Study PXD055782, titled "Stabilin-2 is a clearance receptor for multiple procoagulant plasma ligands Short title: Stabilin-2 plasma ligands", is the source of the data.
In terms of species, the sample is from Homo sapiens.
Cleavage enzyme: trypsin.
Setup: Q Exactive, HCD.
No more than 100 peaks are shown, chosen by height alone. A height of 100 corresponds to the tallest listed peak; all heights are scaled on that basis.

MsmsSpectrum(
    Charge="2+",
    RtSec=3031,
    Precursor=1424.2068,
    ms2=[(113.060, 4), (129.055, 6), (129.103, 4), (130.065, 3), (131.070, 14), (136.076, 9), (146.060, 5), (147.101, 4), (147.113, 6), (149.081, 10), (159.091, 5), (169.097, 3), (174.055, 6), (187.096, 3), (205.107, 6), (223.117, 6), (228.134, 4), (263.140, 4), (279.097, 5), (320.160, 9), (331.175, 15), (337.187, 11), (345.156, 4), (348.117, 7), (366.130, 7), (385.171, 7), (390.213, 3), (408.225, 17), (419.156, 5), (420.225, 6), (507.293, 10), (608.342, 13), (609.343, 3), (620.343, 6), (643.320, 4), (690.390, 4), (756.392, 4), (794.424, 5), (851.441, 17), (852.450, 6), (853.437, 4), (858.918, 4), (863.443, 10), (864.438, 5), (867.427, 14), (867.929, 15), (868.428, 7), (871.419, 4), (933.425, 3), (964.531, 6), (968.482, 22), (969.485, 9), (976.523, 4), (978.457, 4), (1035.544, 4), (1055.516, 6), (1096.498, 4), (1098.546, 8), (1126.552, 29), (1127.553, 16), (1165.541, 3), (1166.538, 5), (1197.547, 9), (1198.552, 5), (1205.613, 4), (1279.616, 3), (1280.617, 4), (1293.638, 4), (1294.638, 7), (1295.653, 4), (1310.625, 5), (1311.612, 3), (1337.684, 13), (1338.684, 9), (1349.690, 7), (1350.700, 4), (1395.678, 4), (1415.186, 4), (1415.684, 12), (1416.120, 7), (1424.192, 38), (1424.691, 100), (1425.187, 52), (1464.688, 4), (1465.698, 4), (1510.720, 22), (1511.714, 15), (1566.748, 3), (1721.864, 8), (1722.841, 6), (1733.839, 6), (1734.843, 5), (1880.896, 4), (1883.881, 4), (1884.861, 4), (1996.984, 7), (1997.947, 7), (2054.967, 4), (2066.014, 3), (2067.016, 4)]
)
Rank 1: YVLTGRYDSAPATDGSGTALGWTVAW[Trp->Kynurenin]K
How sure: fairly high, 90%
Alternatives: n/a
Modified residues: oxidation to kynurenine on W26
Elemental formula: C128H191N33O41
Error: +4.0 ppm
Matched intensity: 64%
Organism: Streptomyces avidinii
Order not shown by the fragments: Y1-V2, L3-R6, Y7-D8, P11-A12, G15-T18
Peaks accounted for:
147.113	y1+
337.187	y2+
408.225	y3+
507.293	y4+
608.342	y5+
794.424	y6+
851.441	y7+
964.531	y8+
1035.544	y9+
1337.684	y13+
1721.864	y17+
263.140	b2+
690.390	b6+
968.482	b8+
1055.516	b9+
1126.552	b10+
1294.638	b12+
1395.678	b13+
1510.720	b14+
1883.881	b19+
1996.984	b20+
129.103	y1-H2O+
320.160	y2-NH3+
390.213	y3-H2O+
1205.613	b11-H2O+
933.425	b19-H2O++
1415.186	precursor-H2O++
1415.684	precursor-NH3++
1424.192	precursor++
169.097	internal AP
279.097	internal YD
345.156	internal GWT
348.117	internal YDS-H2O
366.130	internal YDS
385.171	internal PATD
136.076	Imm-Y
159.091	Imm-W
609.343	y5+ iso1
852.450	y7+ iso1
969.485	b8+ iso1
1127.553	b10+ iso1
1338.684	y13+ iso1
1424.691	precursor++ iso1
1425.187	precursor++ iso2
1511.714	b14+ iso1